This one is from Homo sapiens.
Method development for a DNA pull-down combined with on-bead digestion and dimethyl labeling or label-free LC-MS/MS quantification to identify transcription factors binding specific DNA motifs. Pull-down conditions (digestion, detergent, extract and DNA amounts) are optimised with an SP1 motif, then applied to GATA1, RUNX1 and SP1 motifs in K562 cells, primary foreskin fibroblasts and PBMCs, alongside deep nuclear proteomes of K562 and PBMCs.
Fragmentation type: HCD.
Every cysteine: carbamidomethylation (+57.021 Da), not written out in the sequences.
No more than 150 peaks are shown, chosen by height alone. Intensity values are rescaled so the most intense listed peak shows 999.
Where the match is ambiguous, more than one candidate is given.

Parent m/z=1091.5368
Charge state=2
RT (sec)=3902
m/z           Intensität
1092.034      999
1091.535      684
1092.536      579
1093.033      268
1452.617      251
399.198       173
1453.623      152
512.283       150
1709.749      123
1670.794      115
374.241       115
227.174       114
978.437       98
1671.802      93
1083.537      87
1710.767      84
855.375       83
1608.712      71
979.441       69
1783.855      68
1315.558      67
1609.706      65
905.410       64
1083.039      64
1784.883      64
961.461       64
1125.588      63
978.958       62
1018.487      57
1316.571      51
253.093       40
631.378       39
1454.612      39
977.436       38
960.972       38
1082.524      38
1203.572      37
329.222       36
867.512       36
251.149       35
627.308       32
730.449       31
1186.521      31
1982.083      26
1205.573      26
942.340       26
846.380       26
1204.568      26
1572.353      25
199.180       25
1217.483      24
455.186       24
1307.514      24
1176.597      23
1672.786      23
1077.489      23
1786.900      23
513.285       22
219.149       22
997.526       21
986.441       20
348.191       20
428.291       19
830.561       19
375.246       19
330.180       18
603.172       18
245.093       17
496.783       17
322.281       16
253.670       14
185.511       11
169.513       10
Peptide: ILFVTGVHEEATEEDIHDK
Reliability: 0.99
Other contenders: -
Elemental formula: C96H148N24O34 | Precursor error: +0.0 ppm | Organism: Homo sapiens | Measured neutral mass: 2181.059 Da
Marked peaks: 199.180: a2 | 227.174: b2 | 251.149: int IH | 253.093: int HD | 330.180: int FVT-18 | 348.191: int FVT | 374.241: b3 | 375.246: b3 iso1 | 399.198: y3 | 512.283: y4 | 513.285: y4 iso1 | 627.308: y5 | 631.378: b6 | 730.449: b7 | 846.380: y15-18^2 | 855.375: y15^2 | 867.512: b8 | 960.972: b17^2 | 978.437: y17^2 | 986.441: y8 | 1018.487: b18^2 | 1082.524: prec-18^2 | 1083.039: prec-17^2 | 1083.537: prec-17^2 iso1 | 1091.535: prec^2 | 1092.034: prec^2 iso1 | 1092.536: prec^2 iso2 | 1093.033: prec^2 iso3 | 1125.588: b10 | 1186.521: y10 | 1315.558: y11 | 1316.571: y11 iso1 | 1452.617: y12 | 1453.623: y12 iso1 | 1608.712: y14 | 1609.706: y14 iso1 | 1670.794: b15 | 1671.802: b15 iso1 | 1709.749: y15 | 1783.855: b16